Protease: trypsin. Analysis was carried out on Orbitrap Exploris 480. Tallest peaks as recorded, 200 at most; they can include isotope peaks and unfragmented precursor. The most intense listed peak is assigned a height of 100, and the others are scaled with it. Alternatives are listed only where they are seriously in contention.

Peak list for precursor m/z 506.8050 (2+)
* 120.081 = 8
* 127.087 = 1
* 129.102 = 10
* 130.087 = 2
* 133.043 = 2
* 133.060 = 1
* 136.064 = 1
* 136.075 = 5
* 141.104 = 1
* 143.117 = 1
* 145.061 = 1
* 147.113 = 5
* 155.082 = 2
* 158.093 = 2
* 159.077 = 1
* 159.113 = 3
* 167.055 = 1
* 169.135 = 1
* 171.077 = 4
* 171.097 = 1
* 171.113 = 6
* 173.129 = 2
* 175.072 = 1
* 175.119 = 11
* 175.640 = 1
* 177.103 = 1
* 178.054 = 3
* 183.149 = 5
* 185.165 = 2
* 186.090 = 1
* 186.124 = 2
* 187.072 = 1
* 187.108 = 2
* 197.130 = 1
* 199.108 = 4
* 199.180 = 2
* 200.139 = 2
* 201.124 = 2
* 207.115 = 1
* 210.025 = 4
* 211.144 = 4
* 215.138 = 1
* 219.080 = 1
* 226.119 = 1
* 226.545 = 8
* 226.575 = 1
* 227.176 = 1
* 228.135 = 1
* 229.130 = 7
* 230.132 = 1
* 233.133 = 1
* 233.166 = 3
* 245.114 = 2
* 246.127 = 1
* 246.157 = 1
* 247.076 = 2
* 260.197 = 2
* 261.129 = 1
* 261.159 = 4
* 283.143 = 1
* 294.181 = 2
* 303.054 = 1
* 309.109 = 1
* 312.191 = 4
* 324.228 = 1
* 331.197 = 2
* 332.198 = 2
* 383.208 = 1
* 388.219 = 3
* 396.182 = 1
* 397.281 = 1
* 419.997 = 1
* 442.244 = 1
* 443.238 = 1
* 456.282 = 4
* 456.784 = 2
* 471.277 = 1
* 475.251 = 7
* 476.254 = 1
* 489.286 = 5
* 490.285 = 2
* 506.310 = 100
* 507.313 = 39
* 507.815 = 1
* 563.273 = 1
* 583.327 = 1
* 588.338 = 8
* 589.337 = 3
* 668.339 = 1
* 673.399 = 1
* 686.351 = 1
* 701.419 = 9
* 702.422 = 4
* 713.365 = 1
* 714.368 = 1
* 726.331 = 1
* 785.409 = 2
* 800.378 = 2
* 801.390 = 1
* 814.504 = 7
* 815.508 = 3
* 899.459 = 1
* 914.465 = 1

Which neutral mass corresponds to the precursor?
Applying (m/z − 1.00728) × 2 yields 1011.595 Da.

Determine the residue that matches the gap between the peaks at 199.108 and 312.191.
The spacing comes out at 113.083. That corresponds to leucine or isoleucine (L/I), residue mass 113.084.

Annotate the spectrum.
- y1 +K, 147.11
- y3 +PS, 331.20
- y4 +G, 388.22
- y5 +S, 475.25
- y6 +I, 588.34
- y7 +I, 701.42
- y8 +L, 814.50
- y9^2+ +P, 456.28
- b2 +TP, 199.11
- b3 +L, 312.19
- y1-18, 129.10
- y1-17, 130.09
- b3-18, 294.18
- a2, 171.11
- internal PLI, 324.23
- y9^2+ isotope, 456.78
- y5 isotope, 476.25
- y6 isotope, 589.34
- y7 isotope, 702.42
- y8 isotope, 815.51

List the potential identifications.
TPLIISGPSK 0.99